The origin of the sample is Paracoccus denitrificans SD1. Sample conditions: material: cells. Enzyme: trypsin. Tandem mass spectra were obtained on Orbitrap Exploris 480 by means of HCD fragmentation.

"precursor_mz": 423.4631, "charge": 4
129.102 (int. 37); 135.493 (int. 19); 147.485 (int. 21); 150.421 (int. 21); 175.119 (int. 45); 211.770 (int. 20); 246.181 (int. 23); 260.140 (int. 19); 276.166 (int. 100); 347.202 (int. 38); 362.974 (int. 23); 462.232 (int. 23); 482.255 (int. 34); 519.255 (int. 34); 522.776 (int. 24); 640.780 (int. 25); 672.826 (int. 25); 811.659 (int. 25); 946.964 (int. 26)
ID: AGSIKDRDEVTGN[+0.9840]ATR
Est. probability: 90%
Calculated monoisotopic mass: 1689.8282 Da | Explained intensity: 46% | Source protein: Protein RecA (recA, P95469) | Protein positions: 240-255 | Organism: Paracoccus denitrificans | Measured neutral mass: 1689.823 Da
What each peak is:
129.102 (int. 37) ?; 135.493 (int. 19) ?; 147.485 (int. 21) ?; 150.421 (int. 21) ?; 175.119 (int. 45) y1; 211.770 (int. 20) ?; 246.181 (int. 23) ?; 260.140 (int. 19) ?; 276.166 (int. 100) y2; 347.202 (int. 38) y3; 362.974 (int. 23) ?; 462.232 (int. 23) y4; 482.255 (int. 34) ?; 519.255 (int. 34) y5; 522.776 (int. 24) ?; 640.780 (int. 25) ?; 672.826 (int. 25) b13 2+; 811.659 (int. 25) ?; 946.964 (int. 26) ?